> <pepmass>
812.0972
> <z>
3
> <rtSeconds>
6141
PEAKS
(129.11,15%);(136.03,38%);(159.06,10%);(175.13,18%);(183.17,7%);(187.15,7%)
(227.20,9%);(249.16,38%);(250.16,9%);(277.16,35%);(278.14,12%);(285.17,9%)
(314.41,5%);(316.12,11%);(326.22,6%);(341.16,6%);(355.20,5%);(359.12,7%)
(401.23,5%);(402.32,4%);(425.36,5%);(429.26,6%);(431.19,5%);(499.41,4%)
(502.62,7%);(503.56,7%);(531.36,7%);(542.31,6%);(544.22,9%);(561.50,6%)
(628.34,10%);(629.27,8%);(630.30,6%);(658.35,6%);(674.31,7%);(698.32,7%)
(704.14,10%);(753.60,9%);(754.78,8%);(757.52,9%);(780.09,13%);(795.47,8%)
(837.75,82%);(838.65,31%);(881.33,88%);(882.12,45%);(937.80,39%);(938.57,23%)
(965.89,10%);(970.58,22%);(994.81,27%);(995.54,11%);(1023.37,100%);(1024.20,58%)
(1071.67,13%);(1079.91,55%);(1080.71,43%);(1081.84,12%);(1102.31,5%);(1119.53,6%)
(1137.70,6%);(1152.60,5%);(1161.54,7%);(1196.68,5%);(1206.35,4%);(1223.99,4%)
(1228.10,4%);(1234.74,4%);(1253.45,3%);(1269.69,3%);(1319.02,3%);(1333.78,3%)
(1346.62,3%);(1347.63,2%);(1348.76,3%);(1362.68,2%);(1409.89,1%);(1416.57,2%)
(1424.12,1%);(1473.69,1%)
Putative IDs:
* LYIGNLSPAVTADDLRQLFGDR	99%
PTMs: none | Molecular formula: C108H172N30O34 | Explained intensity: 51% | Protein: Insulin-like growth factor 2 mRNA-binding protein 2 (Igf2bp2, Q5SF07) | Position in protein: 5-26 | Taxon: Mus musculus | Neutral mass: 2433.270 Da
Peak assignments: y(1) at 175.13, y(9) at 1119.53, y(10) at 1234.74, y(12)++ at 704.14, y(13)++ at 753.60, y(15)++ at 837.75, y(16)++ at 881.33, y(17)++ at 937.80, y(18)++ at 994.81, y(19)++ at 1023.37, y(20)++ at 1079.91, b(2) at 277.16, b(5) at 561.50, b(6) at 674.31, b(13)++ at 658.35, y(14)-H2O++ at 780.09, b(4)-H2O at 429.26, b(5)-NH3 at 544.22, a(2) at 249.16, Imm-Y at 136.03

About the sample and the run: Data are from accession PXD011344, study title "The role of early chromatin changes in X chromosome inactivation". Sample source (organism): Mus musculus. Protein cleavage by trypsin. Fragment spectra were generated by HCD and measured on Orbitrap Fusion. Fragments were measured at unit resolution, so match them within 0.5 m/z.